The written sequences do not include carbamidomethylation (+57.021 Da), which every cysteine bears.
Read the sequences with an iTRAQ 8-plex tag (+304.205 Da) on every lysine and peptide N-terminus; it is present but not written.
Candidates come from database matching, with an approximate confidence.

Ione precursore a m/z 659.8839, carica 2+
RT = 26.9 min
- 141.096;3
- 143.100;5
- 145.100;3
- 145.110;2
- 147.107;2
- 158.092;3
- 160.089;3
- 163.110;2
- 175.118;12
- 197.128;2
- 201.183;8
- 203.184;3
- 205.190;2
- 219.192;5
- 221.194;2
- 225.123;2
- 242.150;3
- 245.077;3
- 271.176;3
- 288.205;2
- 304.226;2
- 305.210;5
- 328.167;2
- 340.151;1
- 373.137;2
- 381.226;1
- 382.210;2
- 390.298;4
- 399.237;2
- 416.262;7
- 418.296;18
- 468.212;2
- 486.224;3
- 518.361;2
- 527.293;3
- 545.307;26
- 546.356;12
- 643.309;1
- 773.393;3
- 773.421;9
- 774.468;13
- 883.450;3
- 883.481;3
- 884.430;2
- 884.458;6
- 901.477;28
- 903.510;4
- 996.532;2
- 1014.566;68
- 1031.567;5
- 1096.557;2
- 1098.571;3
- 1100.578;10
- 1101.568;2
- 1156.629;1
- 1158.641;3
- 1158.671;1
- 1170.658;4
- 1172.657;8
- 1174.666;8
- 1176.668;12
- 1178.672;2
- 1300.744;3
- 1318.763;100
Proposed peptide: LQIDEQLR
Reliability: very high, 99%
Share of listed intensity explained: 57%; Bonds covered: 6 of 7; Measured neutral mass: 1317.753 Da; Order not fixed by the main ion series: I3-D4
Fragment assignments: [(158.092, "y1-NH3"), (175.118, "y1"), (271.176, "y2-NH3"), (288.205, "y2"), (373.137, "internal-DEQ"), (390.298, "a1"), (399.237, "y3-NH3"), (416.262, "y3"), (418.296, "b1"), (486.224, "internal-QIDE"), (518.361, "a2"), (527.293, "y4-H2O"), (545.307, "y4"), (546.356, "b2"), (643.309, "y5-NH3"), (773.421, "y6"), (774.468, "b4"), (883.450, "y7-H2O"), (884.458, "y7-NH3"), (901.477, "y7"), (903.510, "b5"), (1031.567, "b6"), (1318.763, "precursor")]

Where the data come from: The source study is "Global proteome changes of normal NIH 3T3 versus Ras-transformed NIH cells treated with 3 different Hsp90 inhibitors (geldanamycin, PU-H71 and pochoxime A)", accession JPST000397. Sample species: Mus musculus. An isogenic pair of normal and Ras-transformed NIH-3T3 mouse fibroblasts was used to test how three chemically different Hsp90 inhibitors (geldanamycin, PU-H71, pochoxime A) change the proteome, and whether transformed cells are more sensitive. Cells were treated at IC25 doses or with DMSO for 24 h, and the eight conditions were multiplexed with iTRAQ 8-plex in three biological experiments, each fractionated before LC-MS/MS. Conditions of this sample: material: cultured fibroblast cells; time: 24 h treatment; medium: DMEM with 10% fetal bovine serum; mixed in run: normal NIH-3T3 and Ras-transformed NIH-3T3 cells treated with vehicle (DMSO), geldanamycin, PU-H71 or pochoxime A. Proteins were digested with trypsin. Spectra from TripleTOF 5600.